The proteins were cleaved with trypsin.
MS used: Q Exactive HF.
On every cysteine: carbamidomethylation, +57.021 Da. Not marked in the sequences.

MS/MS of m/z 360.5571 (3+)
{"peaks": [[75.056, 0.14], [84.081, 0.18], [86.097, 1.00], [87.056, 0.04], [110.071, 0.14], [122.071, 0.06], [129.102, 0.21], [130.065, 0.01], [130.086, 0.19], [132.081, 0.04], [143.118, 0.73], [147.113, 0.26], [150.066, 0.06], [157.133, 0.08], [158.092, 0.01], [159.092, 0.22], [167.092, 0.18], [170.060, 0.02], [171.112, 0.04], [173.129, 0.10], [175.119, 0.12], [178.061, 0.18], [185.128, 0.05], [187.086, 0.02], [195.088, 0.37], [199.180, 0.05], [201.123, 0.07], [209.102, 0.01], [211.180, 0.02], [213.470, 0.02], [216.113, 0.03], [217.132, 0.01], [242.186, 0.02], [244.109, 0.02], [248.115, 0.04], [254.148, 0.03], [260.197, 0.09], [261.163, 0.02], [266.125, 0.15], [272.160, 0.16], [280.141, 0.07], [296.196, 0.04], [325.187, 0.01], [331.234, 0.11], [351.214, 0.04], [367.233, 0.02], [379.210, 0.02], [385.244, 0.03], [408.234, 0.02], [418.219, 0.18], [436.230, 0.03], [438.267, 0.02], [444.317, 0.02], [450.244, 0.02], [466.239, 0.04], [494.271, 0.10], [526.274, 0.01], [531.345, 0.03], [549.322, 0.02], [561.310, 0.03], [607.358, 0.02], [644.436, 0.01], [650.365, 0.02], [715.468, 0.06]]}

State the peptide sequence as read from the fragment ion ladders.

A precursor at m/z 360.5571 with charge 3+ means a neutral mass of 1078.649 Da.

y series, C-terminal end first, starting from the mass of water plus a proton (19.018):
y1 147.113: +128.095 = K
y2 260.197: +113.084 = L/I
y3 331.234: +71.037 = A
y4 444.317: +113.083 = L/I
y5 531.345: +87.028 = S
y6 644.436: +113.091 = L/I
y7 715.468: +71.032 = A
What remains between the final y ion and the whole peptide (MH+)? 364.19 = a stretch of undetermined residues

b series read N-terminus first; origin at a proton (1.007):
b2 171.112: +170.105 = a gap that may be A + V, or G + L/I (this step gives no order)
b? 436.230: +265.118 = a gap that may be H + Q (this step gives no order)
b? 549.322: +113.092 = L/I

From b 171.112, y 715.468 and the neutral mass: 194.08 = a gap that may be G + H (this step gives no order)

These steps get as far as [gap 170.105][gap 194.08]ALSLALK, leaving the gaps open. Read L as L or I.

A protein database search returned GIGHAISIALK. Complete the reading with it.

170.105: GI, 170.106 by calculation
194.08: GH, 194.080 by calculation
The peptide's calculated mass is 1078.650 Da.

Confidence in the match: near certain, 99%
Assigned peaks: 147.113 = y1, 260.197 = y2, 331.234 = y3, 444.317 = y4, 531.345 = y5, 644.436 = y6, 715.468 = y7, 171.112 = b2, 436.230 = b5, 549.322 = b6, 129.102 = y1-H2O, 130.086 = y1-NH3, 242.186 = y2-H2O, 418.219 = b5-H2O, 143.118 = a2, 408.234 = a5, 157.133 = int AI-CO, 167.092 = int GH-CO, 173.129 = int IS-CO, 185.128 = int AI, 195.088 = int GH, 201.123 = int IS, 209.102 = int HA, 254.148 = int AIS-H2O, 266.125 = int GHA, 272.160 = int AIS, 379.210 = int IGHA, 385.244 = int AISI, 84.081 = K-NH3 immonium, 86.097 = L/I immonium, 110.071 = H immonium